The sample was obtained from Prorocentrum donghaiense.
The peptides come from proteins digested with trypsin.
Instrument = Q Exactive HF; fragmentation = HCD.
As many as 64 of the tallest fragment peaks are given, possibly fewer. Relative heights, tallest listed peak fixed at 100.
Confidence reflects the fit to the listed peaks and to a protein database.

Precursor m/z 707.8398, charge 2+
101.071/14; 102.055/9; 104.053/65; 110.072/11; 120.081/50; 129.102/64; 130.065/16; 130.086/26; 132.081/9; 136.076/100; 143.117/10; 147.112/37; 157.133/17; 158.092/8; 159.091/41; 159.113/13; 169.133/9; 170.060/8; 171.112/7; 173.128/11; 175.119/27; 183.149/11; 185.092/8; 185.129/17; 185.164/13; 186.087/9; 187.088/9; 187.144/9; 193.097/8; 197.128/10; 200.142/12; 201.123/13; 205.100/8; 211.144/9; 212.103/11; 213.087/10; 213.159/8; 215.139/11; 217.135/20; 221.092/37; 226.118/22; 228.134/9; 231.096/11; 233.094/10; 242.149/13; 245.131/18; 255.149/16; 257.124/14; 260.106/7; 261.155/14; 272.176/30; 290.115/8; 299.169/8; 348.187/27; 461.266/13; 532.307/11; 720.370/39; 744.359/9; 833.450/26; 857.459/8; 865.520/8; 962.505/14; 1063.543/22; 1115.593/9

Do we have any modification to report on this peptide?
No modifications to list.

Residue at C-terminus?
Lysine, K.

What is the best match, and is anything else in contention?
{"YGMTEIGMALSNK": "99%"}

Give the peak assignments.
ion	m/z
E immonium	102.055
M immonium	104.053
y1-H2O	129.102
y1-NH3	130.086
Y immonium	136.076
y1	147.112
a2	193.097
b2	221.092
int GMA	260.106
y2	261.155
int GMT	290.115
y3	348.187
y4	461.266
y5	532.307
y7	720.370
y8	833.450
y9	962.505
y10	1063.543

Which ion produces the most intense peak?
m/z 136.076 is identified as Y immonium, representing the immonium ion of tyrosine.

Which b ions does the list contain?
b2.

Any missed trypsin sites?
It has none.